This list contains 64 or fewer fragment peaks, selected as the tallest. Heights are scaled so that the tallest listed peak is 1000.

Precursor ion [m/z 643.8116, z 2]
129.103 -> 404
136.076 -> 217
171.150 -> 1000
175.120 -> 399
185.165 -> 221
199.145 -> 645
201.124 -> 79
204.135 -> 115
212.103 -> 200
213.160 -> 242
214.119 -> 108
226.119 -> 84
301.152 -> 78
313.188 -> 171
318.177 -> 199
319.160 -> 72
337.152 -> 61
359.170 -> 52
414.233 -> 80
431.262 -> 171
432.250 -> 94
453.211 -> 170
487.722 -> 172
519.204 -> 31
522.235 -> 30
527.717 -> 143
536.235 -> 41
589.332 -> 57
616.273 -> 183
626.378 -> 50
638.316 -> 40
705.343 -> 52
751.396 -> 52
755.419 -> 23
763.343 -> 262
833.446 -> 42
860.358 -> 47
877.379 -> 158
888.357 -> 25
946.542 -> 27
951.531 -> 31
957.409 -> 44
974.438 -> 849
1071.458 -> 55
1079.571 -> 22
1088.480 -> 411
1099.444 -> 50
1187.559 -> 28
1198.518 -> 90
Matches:
- VVNPNFYYDR, confident
Modified residues: none
Chemical formula: C60H83N15O17
Share of listed intensity explained: 67%
Source protein: Golgi protein 2 (PF3D7_1123500, Q8IIC8)
Protein positions: 1004-1013
Measured neutral mass: 1285.609 Da
Ions assigned: 175.12: y1, 453.21: y3, 616.27: y4, 763.34: y5, 877.38: y6, 974.44: y7, 487.72: y7++, 1088.48: y8, 1187.56: y9, 199.15: b2, 313.19: b3, 860.36: y6-NH3, 957.41: y7-NH3, 1071.46: y8-NH3, 536.24: y8-NH3++, 171.15: a2, 212.10: internal NP, 214.12: internal VN, 359.17: internal PNF, 522.24: internal PNFY, 136.08: Y immonium

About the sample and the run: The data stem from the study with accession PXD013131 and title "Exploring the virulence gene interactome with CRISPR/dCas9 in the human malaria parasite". Species sampled: Plasmodium falciparum 3D7. Experimental condition: strain: 3D7. The digesting enzyme was trypsin. Instrument = Q Exactive HF-X; fragmentation = HCD.